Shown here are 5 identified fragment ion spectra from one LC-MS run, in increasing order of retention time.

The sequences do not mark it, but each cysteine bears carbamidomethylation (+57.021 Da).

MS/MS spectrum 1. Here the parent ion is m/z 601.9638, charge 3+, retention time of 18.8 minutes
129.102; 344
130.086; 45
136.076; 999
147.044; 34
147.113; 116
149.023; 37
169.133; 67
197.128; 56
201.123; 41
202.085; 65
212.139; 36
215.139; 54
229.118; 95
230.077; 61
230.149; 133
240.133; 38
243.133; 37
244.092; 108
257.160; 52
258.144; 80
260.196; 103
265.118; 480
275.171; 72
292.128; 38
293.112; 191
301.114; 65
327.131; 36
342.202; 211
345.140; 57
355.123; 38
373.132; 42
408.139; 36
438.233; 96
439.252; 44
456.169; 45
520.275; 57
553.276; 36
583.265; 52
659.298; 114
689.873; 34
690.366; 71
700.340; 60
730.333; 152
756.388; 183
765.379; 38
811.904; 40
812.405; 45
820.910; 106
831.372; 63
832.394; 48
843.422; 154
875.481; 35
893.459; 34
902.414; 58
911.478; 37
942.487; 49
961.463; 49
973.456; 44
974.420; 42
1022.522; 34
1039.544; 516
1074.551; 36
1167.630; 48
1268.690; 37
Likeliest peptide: YEDQTKPVLEYYQK
Confidence: 99%
Other contenders: none
Chemical formula: C83H122N18O27
Calculated monoisotopic mass: 1802.8727 Da
Matched intensity: 81%
Protein's organism: Homo sapiens
Fragment matches: 136.076 imm(Y), 1039.544 y(8), 265.118 a(2), 129.102 y(1)-H2O, 342.202 int. VLE, 293.112 b(2), 756.388 y(12)++, 843.422 y(6), 730.333 y(5), 230.149 int. TK, 147.113 y(1), 244.092 int. DQ, 820.910 y(13)++, 438.233 y(3), 258.144 y(2)-NH3, 275.171 y(2), 690.366 y(11)-NH3++, 169.133 int. PV-CO, 345.140 int. DQT, 520.275 y(8)++, 197.128 int. PV, 215.139 int. LE-CO, 257.160 y(2)-H2O, 942.487 y(7), 961.463 b(8), 1167.630 y(9), 130.086 y(1)-NH3, 812.405 y(13)-H2O++ isotope, 439.252 int. PVLE, 373.132 int. EDQ, 811.904 y(13)-H2O++, 355.123 int. EDQ-H2O, 292.128 int. YQ, 765.379 int. PVLEYY, 1268.690 y(10), 243.133 int. LE, 212.139 int. TK-H2O, 327.131 int. YY, 408.139 b(3), 1074.551 b(9), 689.873 y(11)-H2O++, 1022.522 y(8)-NH3
Probable second peptide in the scan: NDAAMFYTNR, 2+, precursor 601.77. Ions: 230.077 b(2), 301.114 b(3), 700.340 y(5), 902.414 y(7), 973.456 y(8)

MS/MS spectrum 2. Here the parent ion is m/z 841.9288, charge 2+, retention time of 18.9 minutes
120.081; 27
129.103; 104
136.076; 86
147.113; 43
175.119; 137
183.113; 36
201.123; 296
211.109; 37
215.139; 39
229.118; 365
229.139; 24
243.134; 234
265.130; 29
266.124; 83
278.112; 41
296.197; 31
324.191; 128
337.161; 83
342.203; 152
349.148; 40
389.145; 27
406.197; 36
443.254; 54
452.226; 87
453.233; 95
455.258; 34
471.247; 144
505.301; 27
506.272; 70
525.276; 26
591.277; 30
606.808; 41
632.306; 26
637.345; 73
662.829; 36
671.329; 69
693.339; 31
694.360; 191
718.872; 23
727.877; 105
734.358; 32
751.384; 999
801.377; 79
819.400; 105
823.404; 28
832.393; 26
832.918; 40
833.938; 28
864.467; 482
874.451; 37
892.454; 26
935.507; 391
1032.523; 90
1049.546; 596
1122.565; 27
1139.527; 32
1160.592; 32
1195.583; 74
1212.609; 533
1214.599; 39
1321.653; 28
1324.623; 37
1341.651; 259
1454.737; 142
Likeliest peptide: EVLEYNAIGGKYNRG
Confidence: 99%
Other contenders: none
Chemical formula: C74H115N21O24
Calculated monoisotopic mass: 1681.8424 Da
Matched intensity: 81%
Protein's organism: Homo sapiens
Fragment matches: 751.384 y(7), 1049.546 y(10), 1212.609 y(11), 864.467 y(8), 935.507 y(9), 229.118 b(2), 201.123 a(2), 1341.651 y(12), 243.134 int. LE, 694.360 y(6), 342.203 b(3), 471.247 b(4), 1454.737 y(13), 324.191 b(3)-H2O, 727.877 y(13)++, 453.233 b(4)-H2O, 1032.523 y(10)-NH3, 136.076 imm(Y), 801.377 b(7)-H2O, 1195.583 y(11)-NH3, 637.345 y(5), 671.329 y(12)++, 278.112 int. YN, 606.808 y(11)++, 349.148 int. YNA, 832.918 parent-H2O++, 215.139 int. LE-CO, 211.109 b(2)-H2O, 1324.623 y(12)-NH3, 406.197 int. LEY, 734.358 y(7)-NH3, 525.276 y(10)++, 718.872 y(13)-H2O++

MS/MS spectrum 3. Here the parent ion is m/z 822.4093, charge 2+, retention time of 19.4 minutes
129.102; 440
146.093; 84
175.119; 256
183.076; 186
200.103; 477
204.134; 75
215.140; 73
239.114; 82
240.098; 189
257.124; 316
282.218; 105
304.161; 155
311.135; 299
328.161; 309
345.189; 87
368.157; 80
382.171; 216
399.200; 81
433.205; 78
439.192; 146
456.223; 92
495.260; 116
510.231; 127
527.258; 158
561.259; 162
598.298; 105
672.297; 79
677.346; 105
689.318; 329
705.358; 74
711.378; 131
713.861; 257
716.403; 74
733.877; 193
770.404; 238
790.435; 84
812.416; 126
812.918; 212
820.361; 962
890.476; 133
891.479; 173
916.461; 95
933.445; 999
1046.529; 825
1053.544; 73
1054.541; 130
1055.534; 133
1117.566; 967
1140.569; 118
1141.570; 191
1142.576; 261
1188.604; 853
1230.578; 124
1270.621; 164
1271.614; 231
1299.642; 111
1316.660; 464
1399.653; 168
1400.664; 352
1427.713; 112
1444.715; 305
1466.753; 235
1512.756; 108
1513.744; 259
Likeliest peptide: AQQQAALLMQQEER
Confidence: 99%
Other contenders: none
Chemical formula: C67H114N22O24S
Calculated monoisotopic mass: 1642.8097 Da
Matched intensity: 62%
Protein's organism: Homo sapiens
Fragment matches: 933.445 y(7), 1117.566 y(9), 820.361 y(6), 1188.604 y(10), 1046.529 y(8), 200.103 b(2), 1316.660 y(11), 689.318 y(5), 257.124 int. QQ, 328.161 b(3), 1444.715 y(12), 311.135 b(3)-NH3, 713.861 y(12)-H2O++, 175.119 y(1), 183.076 b(2)-NH3, 561.259 y(4), 527.258 b(5), 304.161 y(2), 439.192 b(4)-NH3, 711.378 b(7), 510.231 b(5)-NH3, 1299.642 y(11)-NH3, 598.298 b(6), 456.223 b(4), 399.200 int. QQAA, 672.297 y(5)-NH3, 433.205 y(3)

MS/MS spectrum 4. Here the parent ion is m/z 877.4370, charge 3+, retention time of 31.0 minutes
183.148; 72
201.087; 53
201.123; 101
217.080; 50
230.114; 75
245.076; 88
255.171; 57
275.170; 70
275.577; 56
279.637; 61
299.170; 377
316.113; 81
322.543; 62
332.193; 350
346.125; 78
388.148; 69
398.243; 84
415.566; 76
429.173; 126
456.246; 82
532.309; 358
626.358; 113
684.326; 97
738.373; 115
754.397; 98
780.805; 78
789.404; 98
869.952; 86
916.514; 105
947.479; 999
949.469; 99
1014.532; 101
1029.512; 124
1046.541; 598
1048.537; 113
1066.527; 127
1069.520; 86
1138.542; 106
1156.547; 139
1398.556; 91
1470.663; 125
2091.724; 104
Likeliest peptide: GLQVDLQSDGAAAEDIVASEQSLGQK selected as M+1
Confidence: 90%
Other contenders: none
Chemical formula: C109H181N31O44
Calculated monoisotopic mass: 2628.2879 Da
Matched intensity: 69%
Protein's organism: Homo sapiens
Fragment matches: 947.479 y(9), 1046.541 y(10), 299.170 b(3), 532.309 y(5), 332.193 y(3), 1066.527 b(11)-H2O, 1470.663 b(15), 1029.512 y(10)-NH3, 626.358 b(6), 1138.542 b(12)-NH3, 201.123 int. SL, 754.397 b(7), 789.404 y(7), 245.076 int. ED, 398.243 b(4), 456.246 int. LQVD, 316.113 int. AED, 275.170 y(2), 388.148 int. QSDG, 201.087 int. AE, 217.080 int. SE

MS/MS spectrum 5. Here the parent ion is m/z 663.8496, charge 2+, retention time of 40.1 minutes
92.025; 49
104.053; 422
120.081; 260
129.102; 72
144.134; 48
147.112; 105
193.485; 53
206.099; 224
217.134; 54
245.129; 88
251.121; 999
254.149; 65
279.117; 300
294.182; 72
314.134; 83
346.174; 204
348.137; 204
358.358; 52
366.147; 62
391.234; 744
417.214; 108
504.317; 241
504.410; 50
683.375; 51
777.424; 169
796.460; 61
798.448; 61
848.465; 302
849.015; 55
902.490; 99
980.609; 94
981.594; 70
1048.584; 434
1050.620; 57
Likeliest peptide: MFSLACILPFK
Confidence: 99%
Other contenders: none
Chemical formula: C63H99N13O14S2
Calculated monoisotopic mass: 1325.6876 Da
Matched intensity: 75%
Protein's organism: Homo sapiens
Fragment matches: 251.121 a(2), 391.234 y(3), 1048.584 y(9), 104.053 imm(M), 848.465 y(7), 279.117 b(2), 120.081 imm(F), 504.317 y(4), 348.137 b(3)-H2O, 777.424 y(6), 147.112 y(1), 245.129 int. PF, 129.102 y(1)-H2O, 294.182 y(2), 366.147 b(3), 217.134 int. PF-CO

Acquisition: Organism(s): Homo sapiens. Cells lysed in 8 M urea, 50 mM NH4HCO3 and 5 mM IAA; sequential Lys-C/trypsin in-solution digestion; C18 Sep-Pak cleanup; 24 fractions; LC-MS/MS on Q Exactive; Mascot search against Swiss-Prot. Recorded for this sample: run type: fraction series; strain: Hep3B; material: cells; health: hepatocellular carcinoma; method: Q Exactive, data-dependent LC-MS/MS; fraction: fraction 24. The spectra were recorded with HCD fragmentation.